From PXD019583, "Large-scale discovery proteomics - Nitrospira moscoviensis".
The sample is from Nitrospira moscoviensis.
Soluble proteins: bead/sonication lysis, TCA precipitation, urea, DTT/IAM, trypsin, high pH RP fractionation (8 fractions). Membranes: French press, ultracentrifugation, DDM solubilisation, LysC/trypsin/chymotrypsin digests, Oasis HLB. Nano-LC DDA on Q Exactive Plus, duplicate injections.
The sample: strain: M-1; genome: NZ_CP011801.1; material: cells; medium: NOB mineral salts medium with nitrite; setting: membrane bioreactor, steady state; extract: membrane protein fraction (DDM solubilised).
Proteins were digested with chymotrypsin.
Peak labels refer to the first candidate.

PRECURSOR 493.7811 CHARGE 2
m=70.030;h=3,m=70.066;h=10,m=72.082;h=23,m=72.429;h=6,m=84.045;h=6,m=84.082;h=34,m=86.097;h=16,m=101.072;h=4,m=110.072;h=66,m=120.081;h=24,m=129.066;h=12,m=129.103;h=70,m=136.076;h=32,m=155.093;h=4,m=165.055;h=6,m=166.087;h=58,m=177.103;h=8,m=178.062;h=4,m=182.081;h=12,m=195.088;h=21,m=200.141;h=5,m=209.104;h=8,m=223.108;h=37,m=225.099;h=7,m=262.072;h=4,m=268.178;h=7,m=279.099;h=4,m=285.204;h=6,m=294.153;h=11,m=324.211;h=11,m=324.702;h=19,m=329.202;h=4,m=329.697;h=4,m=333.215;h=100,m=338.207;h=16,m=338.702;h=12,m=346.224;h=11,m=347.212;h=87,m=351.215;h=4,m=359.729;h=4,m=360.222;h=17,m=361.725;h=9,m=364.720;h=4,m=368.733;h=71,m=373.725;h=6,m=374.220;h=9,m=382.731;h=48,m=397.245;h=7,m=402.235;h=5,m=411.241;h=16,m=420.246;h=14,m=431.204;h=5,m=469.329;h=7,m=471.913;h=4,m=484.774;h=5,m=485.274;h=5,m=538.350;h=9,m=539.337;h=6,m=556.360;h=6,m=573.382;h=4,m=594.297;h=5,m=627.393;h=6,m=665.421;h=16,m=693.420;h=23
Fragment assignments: 347.212 [b6 2+] | 110.072 [imm(H)] | 166.087 [y1] | 382.731 [b7 2+] | 223.108 [y2] | 84.082 [imm(K-NH3)] | 120.081 [imm(F)] | 693.420 [b6] | 338.207 [b6-H2O 2+] | 665.421 [a6] | 86.097 [imm(L/I)] | 411.241 [b8 2+] | 129.066 [internal-AG] | 338.702 [b6-NH3 2+] | 538.350 [b5-H2O] | 374.220 [b7-NH3 2+] | 209.104 [internal-HA] | 268.178 [b2-NH3] | 225.099 [internal-SH] | 469.329 [b4] | 539.337 [b5-NH3] | 556.360 [b5] | 373.725 [b7-H2O 2+] | 285.204 [b2] | 402.235 [b8-H2O 2+] | 485.274 [precursor-NH3 2+] | 484.774 [precursor-H2O 2+] | 431.204 [y4] | 101.072 [internal-AG-CO]
Rank 1: KRLASHAGF, firm
Modified residues: none | Matched intensity: 51% | Backbone bonds with an ion: 6 of 8 | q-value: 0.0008 | Source protein: Putative Vitamin B12 transporter BtuB (NITMOv2_1830, A0A0K2GBC1) | Location: 394-402 | Taxon: Nitrospira moscoviensis | Residues whose order the peaks leave open: K1-R2, L3-A4